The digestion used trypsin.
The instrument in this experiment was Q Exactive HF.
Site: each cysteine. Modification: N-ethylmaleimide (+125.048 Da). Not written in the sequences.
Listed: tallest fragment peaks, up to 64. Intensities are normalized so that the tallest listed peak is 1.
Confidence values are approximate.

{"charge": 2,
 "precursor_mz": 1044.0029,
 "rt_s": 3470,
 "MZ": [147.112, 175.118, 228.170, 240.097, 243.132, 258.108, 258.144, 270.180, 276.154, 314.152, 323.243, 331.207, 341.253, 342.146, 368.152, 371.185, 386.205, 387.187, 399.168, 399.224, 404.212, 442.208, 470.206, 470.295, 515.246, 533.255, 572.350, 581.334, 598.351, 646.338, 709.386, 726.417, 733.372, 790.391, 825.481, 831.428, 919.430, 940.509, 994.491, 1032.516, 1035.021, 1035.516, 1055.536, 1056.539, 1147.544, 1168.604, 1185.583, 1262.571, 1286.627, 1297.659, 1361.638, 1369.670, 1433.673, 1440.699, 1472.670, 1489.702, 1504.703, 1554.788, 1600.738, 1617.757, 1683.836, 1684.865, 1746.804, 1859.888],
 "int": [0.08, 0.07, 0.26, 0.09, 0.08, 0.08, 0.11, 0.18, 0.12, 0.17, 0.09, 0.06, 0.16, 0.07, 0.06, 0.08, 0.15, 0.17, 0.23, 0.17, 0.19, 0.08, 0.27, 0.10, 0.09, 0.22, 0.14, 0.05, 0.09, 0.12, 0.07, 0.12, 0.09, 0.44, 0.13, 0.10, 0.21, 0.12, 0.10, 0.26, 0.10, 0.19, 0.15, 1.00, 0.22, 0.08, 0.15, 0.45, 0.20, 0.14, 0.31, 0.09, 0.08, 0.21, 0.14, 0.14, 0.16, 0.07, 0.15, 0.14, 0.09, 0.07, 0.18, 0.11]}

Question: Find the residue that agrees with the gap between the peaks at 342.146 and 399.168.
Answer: Gap 57.022: glycine (G), residue mass 57.021.

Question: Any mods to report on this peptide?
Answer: Yes (oxidation on M7).

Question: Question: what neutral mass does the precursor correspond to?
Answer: It comes to 2085.991 Da, via (m/z − 1.00728) × 2.

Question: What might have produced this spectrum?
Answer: CIGAIAM(+15.99)TEPGAGSDLQGVR
Match confidence: 0.99
Competing matches: none

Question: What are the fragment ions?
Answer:
y11: 1056.539
b4: 470.206
b3: 399.168
y15-CH4SO: 1440.699
y13: 1286.627
a2: 314.152
y15: 1504.703
y12: 1185.583
y5: 572.350
y8: 831.428
y14-CH4SO: 1369.670
y14: 1433.673
a4: 442.208
b2: 342.146
y1: 175.118
y3: 331.207
Probable co-eluting peptide: VKLEQQVDDLEGSLEQEK [z=2] - y1 147.112, b2 228.170, y2 276.154, b3 341.253, y3 404.212, b4 470.295, y4 533.255, b5 598.351, y5 646.338, y6 733.372, y7 790.391, b7 825.481, y8 919.430, b8 940.509, y9 1032.516, b9 1055.536, y10 1147.544, y11 1262.571, b11 1297.659, y12 1361.638, y13 1489.702, b14 1554.788, y14 1617.757, b15 1683.836, y15 1746.804, y16 1859.888